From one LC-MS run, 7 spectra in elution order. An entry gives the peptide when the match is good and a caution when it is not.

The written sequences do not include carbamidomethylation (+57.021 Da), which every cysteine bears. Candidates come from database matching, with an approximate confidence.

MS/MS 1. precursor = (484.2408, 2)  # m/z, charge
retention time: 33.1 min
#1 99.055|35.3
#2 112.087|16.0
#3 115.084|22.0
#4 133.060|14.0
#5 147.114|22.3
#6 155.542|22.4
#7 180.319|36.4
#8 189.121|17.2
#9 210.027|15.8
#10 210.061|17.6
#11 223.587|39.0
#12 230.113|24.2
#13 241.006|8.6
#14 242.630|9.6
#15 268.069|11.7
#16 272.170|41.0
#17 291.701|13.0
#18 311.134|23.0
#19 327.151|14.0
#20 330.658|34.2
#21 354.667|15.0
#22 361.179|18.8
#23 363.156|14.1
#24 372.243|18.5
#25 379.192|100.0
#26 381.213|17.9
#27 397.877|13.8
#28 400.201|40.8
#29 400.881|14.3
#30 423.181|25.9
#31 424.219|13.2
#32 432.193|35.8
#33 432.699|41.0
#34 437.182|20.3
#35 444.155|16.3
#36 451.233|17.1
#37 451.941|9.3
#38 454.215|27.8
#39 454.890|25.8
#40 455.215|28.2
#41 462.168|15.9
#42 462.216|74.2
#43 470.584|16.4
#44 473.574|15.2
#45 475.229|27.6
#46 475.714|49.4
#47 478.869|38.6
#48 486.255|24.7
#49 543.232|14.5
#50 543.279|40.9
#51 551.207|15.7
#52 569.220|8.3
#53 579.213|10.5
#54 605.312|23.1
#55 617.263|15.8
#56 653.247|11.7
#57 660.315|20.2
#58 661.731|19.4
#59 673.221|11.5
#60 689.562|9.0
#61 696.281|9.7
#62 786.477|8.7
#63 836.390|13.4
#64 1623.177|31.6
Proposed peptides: not identified

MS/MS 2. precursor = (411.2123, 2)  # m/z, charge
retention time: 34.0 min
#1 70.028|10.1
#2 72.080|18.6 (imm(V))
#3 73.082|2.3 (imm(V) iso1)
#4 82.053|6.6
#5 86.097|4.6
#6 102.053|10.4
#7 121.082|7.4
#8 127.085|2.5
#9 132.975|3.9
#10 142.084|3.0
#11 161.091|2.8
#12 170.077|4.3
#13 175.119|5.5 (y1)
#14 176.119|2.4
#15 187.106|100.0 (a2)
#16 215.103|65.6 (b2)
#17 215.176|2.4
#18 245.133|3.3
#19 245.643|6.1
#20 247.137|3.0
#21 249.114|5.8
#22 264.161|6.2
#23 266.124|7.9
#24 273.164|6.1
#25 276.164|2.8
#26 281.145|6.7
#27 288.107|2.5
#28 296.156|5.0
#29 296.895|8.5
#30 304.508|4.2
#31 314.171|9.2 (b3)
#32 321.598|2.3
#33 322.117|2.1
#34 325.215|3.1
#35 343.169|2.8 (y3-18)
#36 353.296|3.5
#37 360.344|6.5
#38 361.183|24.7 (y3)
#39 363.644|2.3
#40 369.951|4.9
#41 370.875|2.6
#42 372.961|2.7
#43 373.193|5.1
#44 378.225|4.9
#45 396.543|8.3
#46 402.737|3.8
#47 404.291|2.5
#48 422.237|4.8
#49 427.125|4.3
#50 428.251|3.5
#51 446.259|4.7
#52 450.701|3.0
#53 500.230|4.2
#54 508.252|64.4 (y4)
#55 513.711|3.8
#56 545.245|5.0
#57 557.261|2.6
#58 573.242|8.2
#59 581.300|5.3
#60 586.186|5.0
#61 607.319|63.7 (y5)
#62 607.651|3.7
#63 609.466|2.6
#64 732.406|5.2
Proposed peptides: {"DVVFGER": "very low"}

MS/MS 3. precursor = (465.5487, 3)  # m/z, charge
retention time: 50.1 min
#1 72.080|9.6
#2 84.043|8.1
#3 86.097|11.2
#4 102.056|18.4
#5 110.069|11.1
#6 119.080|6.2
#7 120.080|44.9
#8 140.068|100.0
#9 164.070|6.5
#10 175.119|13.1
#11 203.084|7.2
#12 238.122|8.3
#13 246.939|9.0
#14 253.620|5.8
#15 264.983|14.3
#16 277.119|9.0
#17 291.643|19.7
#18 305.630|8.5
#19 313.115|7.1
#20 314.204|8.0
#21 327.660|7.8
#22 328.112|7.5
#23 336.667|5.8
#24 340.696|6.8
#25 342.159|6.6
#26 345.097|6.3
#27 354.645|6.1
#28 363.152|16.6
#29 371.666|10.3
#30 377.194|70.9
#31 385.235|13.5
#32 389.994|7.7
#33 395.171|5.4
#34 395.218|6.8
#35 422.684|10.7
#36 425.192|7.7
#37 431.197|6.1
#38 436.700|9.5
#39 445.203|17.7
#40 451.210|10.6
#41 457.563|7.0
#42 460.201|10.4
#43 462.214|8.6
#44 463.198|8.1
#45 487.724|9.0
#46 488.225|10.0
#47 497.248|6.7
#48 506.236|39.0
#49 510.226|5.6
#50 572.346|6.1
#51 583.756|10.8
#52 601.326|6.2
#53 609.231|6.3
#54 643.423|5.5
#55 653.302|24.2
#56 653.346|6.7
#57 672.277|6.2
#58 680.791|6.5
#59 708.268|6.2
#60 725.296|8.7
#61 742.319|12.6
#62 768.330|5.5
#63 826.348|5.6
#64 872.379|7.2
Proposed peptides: not identified

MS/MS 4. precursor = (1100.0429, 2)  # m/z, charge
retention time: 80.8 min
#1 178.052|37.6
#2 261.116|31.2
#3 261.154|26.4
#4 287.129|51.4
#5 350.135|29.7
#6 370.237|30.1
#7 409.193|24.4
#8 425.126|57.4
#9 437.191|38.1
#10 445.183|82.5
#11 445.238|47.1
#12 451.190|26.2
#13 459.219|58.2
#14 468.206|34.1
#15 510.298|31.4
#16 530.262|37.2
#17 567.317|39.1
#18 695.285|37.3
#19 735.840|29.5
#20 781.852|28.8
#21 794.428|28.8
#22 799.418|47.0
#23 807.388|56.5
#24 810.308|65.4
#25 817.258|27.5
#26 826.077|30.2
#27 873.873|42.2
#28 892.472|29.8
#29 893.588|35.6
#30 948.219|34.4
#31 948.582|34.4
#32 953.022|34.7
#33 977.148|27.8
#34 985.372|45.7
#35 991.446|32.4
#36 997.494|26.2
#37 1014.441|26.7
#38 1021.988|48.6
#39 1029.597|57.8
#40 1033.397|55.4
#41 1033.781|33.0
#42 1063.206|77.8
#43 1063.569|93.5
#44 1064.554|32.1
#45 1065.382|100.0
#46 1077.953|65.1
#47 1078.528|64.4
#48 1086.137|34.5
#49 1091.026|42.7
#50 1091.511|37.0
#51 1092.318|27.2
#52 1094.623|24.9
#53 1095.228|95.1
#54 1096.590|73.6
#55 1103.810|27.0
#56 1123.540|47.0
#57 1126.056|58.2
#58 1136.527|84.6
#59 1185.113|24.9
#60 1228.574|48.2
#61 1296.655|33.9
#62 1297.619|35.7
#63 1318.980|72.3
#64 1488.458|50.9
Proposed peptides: no reliable match

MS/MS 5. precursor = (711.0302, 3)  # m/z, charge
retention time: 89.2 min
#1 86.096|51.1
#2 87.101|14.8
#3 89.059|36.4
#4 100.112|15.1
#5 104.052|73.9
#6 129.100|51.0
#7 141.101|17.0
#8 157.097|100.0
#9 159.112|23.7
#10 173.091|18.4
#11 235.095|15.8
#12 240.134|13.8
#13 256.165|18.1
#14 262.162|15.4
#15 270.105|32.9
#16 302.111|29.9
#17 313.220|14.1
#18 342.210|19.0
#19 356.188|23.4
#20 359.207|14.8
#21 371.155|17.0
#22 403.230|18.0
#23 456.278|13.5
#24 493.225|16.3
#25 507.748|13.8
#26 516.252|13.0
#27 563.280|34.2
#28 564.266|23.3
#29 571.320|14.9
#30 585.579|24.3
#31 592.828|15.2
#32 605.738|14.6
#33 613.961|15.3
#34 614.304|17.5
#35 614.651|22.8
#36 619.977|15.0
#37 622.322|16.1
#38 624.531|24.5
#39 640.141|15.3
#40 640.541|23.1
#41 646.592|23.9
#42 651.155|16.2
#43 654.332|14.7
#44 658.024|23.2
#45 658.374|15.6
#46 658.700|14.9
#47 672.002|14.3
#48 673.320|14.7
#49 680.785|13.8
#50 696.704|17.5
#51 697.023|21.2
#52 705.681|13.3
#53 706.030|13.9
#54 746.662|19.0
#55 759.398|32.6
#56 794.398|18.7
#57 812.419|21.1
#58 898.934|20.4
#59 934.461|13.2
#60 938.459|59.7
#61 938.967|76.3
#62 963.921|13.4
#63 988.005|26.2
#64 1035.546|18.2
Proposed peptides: no reliable match

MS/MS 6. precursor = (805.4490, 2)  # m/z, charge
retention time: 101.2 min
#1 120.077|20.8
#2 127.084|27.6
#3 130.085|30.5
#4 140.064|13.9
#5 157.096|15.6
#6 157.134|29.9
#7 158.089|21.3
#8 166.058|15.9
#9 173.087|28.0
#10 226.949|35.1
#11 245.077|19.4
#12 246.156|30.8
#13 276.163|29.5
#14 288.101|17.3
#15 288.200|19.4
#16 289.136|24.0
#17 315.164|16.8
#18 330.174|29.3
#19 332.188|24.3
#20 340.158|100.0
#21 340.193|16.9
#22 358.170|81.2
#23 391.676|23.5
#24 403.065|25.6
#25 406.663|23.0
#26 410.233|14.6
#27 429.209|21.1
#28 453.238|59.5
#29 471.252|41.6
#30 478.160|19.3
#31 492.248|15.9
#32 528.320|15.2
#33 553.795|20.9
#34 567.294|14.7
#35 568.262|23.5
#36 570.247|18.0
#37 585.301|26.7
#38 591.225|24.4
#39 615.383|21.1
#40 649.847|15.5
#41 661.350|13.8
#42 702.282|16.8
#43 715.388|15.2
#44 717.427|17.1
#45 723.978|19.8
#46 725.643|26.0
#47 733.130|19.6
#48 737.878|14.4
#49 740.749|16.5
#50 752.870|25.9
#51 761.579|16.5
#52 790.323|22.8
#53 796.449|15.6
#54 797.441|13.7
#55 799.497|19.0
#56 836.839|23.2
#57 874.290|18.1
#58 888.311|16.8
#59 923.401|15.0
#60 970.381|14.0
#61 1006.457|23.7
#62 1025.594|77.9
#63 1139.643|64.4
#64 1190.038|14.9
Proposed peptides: unidentified

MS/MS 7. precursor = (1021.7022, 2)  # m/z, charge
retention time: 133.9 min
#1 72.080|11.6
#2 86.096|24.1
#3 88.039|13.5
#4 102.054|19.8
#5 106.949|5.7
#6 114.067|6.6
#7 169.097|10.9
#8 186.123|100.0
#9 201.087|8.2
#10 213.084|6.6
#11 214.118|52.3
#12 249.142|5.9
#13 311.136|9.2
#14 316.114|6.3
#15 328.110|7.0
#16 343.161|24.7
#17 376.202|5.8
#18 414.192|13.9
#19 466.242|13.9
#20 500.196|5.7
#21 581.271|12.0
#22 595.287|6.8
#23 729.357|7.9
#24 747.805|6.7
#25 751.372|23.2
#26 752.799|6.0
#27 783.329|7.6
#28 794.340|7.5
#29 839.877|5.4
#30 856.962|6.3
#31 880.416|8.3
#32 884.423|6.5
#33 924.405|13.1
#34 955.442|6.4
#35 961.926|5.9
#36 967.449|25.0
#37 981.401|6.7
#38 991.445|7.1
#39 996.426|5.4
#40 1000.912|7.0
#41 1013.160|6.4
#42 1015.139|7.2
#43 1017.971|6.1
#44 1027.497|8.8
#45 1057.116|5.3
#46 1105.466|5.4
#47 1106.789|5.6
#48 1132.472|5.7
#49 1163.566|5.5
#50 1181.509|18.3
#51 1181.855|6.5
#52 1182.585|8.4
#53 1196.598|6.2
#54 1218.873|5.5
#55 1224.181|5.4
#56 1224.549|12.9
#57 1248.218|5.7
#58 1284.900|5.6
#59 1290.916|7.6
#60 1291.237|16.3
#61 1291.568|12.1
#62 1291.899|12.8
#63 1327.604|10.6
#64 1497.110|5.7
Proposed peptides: no confident match

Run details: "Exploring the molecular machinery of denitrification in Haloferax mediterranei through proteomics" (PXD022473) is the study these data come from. The sample material stems from Haloferax mediterranei ATCC 33500. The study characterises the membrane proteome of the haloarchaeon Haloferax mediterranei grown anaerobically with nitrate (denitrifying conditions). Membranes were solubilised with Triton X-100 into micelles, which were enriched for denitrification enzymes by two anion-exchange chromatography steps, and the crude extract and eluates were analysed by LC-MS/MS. Recorded for this sample: strain: R-4 (ATCC 33500); material: membrane fraction (detergent micelles); genotype: wild type; treatment: anaerobic with 50 mM nitrate (denitrifying); time: 6 days anaerobic incubation; medium: 20% salt water with 0.5% yeast extract; extract: Triton X-100 solubilised membrane proteins; method: reversed-phase peptide LC, positive ESI QTOF, Auto MS/MS. The protein sample was treated with trypsin for digestion. Fragmentation method: CID.